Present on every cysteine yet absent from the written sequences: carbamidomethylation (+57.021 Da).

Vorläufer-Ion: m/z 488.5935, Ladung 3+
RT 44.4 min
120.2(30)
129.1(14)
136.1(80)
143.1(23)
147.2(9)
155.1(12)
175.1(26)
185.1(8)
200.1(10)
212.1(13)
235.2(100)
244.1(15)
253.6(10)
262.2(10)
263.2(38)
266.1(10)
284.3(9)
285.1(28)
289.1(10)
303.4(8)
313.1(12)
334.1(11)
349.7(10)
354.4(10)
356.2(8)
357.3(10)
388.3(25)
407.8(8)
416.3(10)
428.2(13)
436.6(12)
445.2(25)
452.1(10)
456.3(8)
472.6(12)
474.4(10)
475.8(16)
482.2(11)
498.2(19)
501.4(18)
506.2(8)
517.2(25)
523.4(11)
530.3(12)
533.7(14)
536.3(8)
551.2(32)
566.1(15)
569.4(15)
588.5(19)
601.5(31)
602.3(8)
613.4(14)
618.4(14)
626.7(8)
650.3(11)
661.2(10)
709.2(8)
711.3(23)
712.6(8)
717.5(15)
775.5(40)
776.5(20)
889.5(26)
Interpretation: YVAAGINPM(ox)DLKR
Confidence: almost certain, 99%
Molecular formula: C64H106N18O19S
Calculated mass: 1462.7602 Da
Precursor mass error: -1.1 ppm
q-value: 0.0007
Observed mass: 1462.759 Da
Order not fixed by the main ion series: Y1-V2, G5-I6, P8-D10
Fragment assignments: 175.1 -> y1; 303.4 -> y2; 416.3 -> y3; 775.5 -> y6; 388.3 -> y6++; 889.5 -> y7; 445.2 -> y7++; 530.3 -> y9++; 566.1 -> y10++; 601.5 -> y11++; 263.2 -> b2; 334.1 -> b3; 235.2 -> a2; 136.1 -> imm(Y); 776.5 -> y6 isotope

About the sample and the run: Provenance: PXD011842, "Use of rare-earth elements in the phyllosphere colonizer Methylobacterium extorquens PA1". Taxon: Methylorubrum extorquens PA1. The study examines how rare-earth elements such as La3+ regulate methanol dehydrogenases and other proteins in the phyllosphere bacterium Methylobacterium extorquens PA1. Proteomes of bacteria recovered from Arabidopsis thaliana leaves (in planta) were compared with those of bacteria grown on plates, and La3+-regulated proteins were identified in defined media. Recorded for this sample: strain: PA1; material: bacterial cells. Proteolysis: trypsin. Fragmentation by HCD; spectra measured on Orbitrap Fusion. MS2 resolution: low (0.5 m/z tolerance).